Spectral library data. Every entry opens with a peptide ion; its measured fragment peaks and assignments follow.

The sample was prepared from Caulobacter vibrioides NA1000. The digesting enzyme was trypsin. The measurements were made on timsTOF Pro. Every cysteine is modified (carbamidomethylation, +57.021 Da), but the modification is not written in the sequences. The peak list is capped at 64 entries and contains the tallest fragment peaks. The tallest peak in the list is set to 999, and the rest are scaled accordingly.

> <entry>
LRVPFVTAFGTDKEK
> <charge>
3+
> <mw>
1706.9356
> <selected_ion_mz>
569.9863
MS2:
211.145;57 253.166;77[b2-NH3] 257.660;64 288.127;66 293.189;67 301.661;84[y5-H2O 2+]
331.185;67 335.215;57 339.174;105[y6 2+] 342.728;61 358.720;134 369.258;723[b3]
371.260;94 384.246;58 393.260;76 402.196;80[int. GTDK] 404.252;114[y3] 407.755;164
413.212;110 419.764;99 420.780;59 434.263;90[b8-NH3 2+] 442.766;65[b8 2+] 448.229;134[y8 2+]
468.226;78 487.228;59 519.278;171[y4] 531.234;120 562.320;61 585.393;285
593.237;63 595.345;113[b11 2+] 612.398;57 613.379;999[b5] 620.322;84[y5] 622.314;60
660.300;180 670.402;71 671.346;63 677.348;968[y6] 678.318;237 679.303;91
684.458;567[a6] 685.423;75 688.465;93 697.419;149 712.451;671[b6] 713.431;175
767.457;137 769.471;183 769.507;81 795.486;388[b7-H2O] 797.493;99 806.400;205[y7-H2O]
813.511;70[b7] 824.413;541[y7] 852.393;75 857.539;92 877.439;72[y8-H2O] 884.527;384[b8]
893.042;130 895.378;75 895.457;372[y8] 996.495;291[y9]
Assignment confidence: 99%

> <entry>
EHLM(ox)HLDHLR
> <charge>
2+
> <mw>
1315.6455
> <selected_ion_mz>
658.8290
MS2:
233.140;42 249.100;74[b2-H2O] 267.109;79[b2] 268.111;111 268.254;41 339.158;68
348.170;56 362.179;44[b3-H2O] 380.196;130[b3] 385.246;95 406.145;58 408.232;48[y3-NH3]
425.258;68[y3] 426.175;148 426.255;63 426.268;67 429.232;76 445.222;42
469.739;70 476.165;63 476.258;58 491.224;42 494.279;51 506.222;59[b8-H2O 2+]
511.273;104 514.217;48 522.248;76 524.284;48 525.776;87[y8 2+] 526.776;168
552.319;51 558.275;61 562.314;136 568.238;59 594.317;44[y9 2+] 594.804;94
599.824;83 609.829;63 617.818;413 618.277;44 626.827;213[precursor-CH4SO 2+] 636.335;73[y5-NH3]
640.821;113 646.269;40[b5-H2O] 646.357;48 649.822;351[precursor-H2O 2+] 651.828;65 653.370;173[y5]
695.356;66 781.257;50 790.430;220[y6] 811.392;103 816.451;162 873.472;239[y7-CH4SO]
875.408;54 892.390;38[b7] 892.428;48 894.416;38 937.465;68[y7] 959.544;68
1050.535;49[y8] 1074.475;95 1143.546;37 1298.636;999
Assignment confidence: 99%

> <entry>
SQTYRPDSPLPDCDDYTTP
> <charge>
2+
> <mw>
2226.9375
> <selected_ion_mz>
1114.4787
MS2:
230.058;14 247.107;11 375.168;13 445.205;12 481.223;12[y4] 488.142;18[int. PDCD]
636.313;66[b5] 848.399;14[b7] 868.268;12 874.866;14[y15 2+] 936.418;15 950.256;11
950.332;10 956.395;14[y16 2+] 968.332;24[y8-H2O] 1006.410;61[b17 2+] 1033.934;54 1038.928;15
1039.442;35 1083.397;61[y9] 1084.483;12 1094.946;10 1096.972;13 1106.194;11
1107.998;64 1145.557;95[b10] 1966.829;20 1993.811;50[b17-H2O] 2012.852;62[y17] 2094.861;260[b18-H2O]
2112.875;345[b18] 2209.939;84 2215.989;74 2227.944;999[precursor] 2229.714;33 2230.835;62
Assignment confidence: 99%